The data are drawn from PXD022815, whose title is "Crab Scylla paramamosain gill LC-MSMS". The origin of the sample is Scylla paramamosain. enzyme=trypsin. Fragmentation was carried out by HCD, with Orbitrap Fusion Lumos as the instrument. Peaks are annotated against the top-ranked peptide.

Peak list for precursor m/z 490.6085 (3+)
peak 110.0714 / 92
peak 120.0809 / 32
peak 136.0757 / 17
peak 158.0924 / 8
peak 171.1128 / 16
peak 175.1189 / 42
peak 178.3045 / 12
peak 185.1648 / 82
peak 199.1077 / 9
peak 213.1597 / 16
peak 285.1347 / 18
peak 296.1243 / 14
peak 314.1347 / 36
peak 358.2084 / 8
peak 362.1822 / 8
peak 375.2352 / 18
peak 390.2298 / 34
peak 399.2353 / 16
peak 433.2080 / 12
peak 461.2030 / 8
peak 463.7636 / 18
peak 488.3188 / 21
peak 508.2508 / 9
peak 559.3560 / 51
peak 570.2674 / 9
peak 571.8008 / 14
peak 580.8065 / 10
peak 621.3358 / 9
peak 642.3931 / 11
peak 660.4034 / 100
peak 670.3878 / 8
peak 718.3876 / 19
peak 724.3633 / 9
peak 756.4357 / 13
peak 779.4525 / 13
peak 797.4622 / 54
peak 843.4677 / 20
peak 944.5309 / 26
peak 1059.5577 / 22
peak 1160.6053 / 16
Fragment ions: y1 +R (175.1189); y3 +SL (375.2352); y4 +I (488.3188); y5 +A (559.3560); y6 +T (660.4034); y7 +H (797.4622); y7++ (399.2353); y8 +F (944.5309); y9 +D (1059.5577); y10 +T (1160.6053); y10++ (580.8065); b2 +IV (213.1597); y1-NH3 (158.0924); y3-NH3 (358.2084); y6-H2O (642.3931); y7-H2O (779.4525); y7-H2O++ (390.2298); y8-H2O++ (463.7636); y10-H2O++ (571.8008); a2 (185.1648); int(PT-CO) (171.1128); int(PT) (199.1077); int(FH) (285.1347); int(PTD-H2O) (296.1243); int(PTD) (314.1347); int(PTDF) (461.2030); imm. H (110.0714); imm. F (120.0809)
Hits:
1. IVPTDFHTAISLR: confident, 99%
Precursor error: -0.1 ppm; Backbone bonds with an ion: 10 of 12; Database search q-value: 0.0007; Residues the ladder does not order: I1-V2, S11-L12